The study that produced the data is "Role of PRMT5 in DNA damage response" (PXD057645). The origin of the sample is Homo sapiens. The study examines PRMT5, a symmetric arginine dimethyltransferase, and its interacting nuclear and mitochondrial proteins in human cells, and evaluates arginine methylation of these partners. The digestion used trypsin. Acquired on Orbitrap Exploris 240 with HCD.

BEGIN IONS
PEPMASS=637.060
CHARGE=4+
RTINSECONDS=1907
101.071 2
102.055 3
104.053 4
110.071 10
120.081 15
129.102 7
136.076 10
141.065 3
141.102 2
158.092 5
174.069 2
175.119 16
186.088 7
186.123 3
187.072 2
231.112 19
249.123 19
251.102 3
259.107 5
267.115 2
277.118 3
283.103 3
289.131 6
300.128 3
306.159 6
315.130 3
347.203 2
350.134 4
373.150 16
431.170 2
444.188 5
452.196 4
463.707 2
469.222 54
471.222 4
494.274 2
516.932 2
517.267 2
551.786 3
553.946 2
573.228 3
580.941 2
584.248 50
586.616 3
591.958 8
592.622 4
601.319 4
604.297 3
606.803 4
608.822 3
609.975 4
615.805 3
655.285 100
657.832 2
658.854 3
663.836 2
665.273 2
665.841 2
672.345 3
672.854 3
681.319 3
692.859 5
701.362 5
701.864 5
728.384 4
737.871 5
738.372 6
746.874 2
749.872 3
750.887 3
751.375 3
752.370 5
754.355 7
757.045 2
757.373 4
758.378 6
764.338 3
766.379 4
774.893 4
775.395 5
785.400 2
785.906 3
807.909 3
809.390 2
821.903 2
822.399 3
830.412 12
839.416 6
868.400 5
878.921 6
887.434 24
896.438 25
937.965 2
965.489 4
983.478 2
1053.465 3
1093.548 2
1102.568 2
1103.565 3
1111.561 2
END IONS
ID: EFNAEVHRKHIMGQNVADYMR, probability 99%
Chemical formula: C109H169N35O32S2; Theoretical neutral mass: 2544.2114 Da; Explained intensity: 70%; Bond coverage: 11 of 20; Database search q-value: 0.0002; Protein match: Large ribosomal subunit protein uL18 (RPL5, P46777); Protein positions: 189-209; Precursor neutral mass: 2544.211 Da; Order not shown by the fragments: E1-F2, N3-K9, H10-M12
What each peak is: 175.119 y1, 306.159 y2, 469.222 y3, 584.248 y4, 655.285 y5, 754.355 y6, 868.400 y7, 757.045 y19+++, 277.118 b2, 1111.561 b9, 746.874 b12++, 775.395 b13++, 839.416 b14++, 896.438 b15++, 158.092 y1-NH3, 289.131 y2-NH3, 452.196 y3-NH3, 259.107 b2-H2O, 373.150 b3-H2O, 444.188 b4-H2O, 573.228 b5-H2O, 1093.548 b9-H2O, 615.805 b10-H2O++, 672.345 b11-H2O++, 737.871 b12-H2O++, 766.379 b13-H2O++, 830.412 b14-H2O++, 887.434 b15-H2O++, 102.055 a1, 249.123 a2, 186.088 int. NA, 187.072 int. AD, 300.128 int. GQN, 315.130 int. NAE, 350.134 int. ADY, 431.170 int. MGQN, 101.071 imm(Q), 104.053 imm(M), 110.071 imm(H), 120.081 imm(F), 136.076 imm(Y), 738.372 b12-H2O++ M+1, 757.373 y19+++ M+1